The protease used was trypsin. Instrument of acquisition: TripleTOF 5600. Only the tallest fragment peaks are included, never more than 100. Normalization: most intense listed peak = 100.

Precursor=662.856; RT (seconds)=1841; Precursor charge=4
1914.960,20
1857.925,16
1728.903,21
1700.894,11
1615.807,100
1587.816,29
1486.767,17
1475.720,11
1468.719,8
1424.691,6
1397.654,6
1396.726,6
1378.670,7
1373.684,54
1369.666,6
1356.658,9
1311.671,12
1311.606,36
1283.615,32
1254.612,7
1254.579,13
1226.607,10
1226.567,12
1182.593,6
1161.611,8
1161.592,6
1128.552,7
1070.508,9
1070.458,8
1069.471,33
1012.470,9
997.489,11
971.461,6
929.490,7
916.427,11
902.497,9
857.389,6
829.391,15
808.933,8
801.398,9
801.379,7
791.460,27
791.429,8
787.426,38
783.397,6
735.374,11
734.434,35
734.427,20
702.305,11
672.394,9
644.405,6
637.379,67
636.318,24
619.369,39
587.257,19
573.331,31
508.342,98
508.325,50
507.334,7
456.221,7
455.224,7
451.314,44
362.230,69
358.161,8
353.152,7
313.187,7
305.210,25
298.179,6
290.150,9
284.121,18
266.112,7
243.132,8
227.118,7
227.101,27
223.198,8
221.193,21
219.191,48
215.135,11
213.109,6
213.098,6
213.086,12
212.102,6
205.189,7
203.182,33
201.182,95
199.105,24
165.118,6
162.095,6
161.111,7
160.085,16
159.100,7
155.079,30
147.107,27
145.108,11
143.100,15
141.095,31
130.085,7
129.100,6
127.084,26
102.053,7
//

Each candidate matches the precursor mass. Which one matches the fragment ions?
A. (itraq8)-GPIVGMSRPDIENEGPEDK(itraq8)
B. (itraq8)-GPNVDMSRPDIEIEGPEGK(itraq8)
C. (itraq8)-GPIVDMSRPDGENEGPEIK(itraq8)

Chosen: B ((itraq8)-GPNVDMSRPDIEIEGPEGK(itraq8)).

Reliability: probable
What each peak is:
1615.807,b12
508.342,y2
362.230,b1
637.379,y3
1373.684,b10
451.314,y1
619.369,y3-H2O
787.426,b5
734.434,y4
573.331,b3
1587.816,a12
791.460,y5
1728.903,b13
1914.960,b15
1486.767,b11
1857.925,b14
1700.894,a13
997.489,b16-H2O(2+)
735.374,b11-NH3(2+)
902.497,y6-H2O
672.394,b4
1356.658,b10-NH3
358.161,DIE internal
456.221,SRPD internal
1161.592,b8
644.405,a4